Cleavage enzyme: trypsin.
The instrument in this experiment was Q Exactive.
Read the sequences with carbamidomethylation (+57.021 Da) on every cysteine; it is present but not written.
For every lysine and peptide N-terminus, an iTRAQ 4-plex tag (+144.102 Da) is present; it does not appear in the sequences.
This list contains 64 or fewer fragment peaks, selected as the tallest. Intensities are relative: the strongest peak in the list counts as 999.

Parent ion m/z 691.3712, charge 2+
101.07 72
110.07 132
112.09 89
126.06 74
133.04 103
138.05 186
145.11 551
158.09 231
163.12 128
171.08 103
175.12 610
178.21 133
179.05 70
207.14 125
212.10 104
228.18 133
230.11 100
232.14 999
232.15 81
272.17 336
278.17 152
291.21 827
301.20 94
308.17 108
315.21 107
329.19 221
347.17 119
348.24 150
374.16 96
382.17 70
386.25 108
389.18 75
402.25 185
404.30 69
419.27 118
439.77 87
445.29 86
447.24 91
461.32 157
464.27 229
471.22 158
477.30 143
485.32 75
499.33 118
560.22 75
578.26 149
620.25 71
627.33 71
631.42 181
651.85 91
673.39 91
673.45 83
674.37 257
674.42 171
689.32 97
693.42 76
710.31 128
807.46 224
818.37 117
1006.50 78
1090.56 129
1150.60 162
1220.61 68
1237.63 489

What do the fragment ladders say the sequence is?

Precursor m/z 691.3712, charge 2+, neutral mass 1380.728 Da.

y ladder, starting at 19.018 for water plus a proton, read from the C-terminus:
y1 175.12: +156.10 = R
y2 232.14: +57.02 = G
y3 347.17: +115.03 = D
y? 689.32: +342.15 = unidentified residues
y? 818.37: +129.05 = E
y? 1090.56: +272.19 = K(+144.10)
The last y ion falls 291.18 short of MH+, which corresponds to F with the terminal +144.10

b series (read from the N-terminus; start 1.007, a proton):
b? 693.42: +692.41 = unidentified residues
b? 807.46: +114.04 = N
b? 1150.60: +343.14 = unidentified residues
(MH+ - H2O) less the final b ion: 213.12 = tentatively G + R, or N + V, order unknown

Joining the ladders at b 807.46 and y 347.17: 228.11 = tentatively D + L/I, or E + V, or M + P, order unknown

Together the steps give FKEN<gap 228.11>DGR, with each open stretch written as its mass.

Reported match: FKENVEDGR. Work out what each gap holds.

Gap 228.11 -> VE (228.111)
Peptide mass: 1380.724 Da (calculated).

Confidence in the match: confident
Labelled peaks: 112.09 is immonium R-NH3; 145.11 is intact tag; 158.09 is y(1)-NH3+; 175.12 is y(1)+; 232.14 is y(2)+; 347.17 is y(3)+; 689.32 is y(6)+; 693.42 is b(3)+; 807.46 is b(4)+; 818.37 is y(7)+; 1090.56 is y(8)+; 1150.60 is b(7)+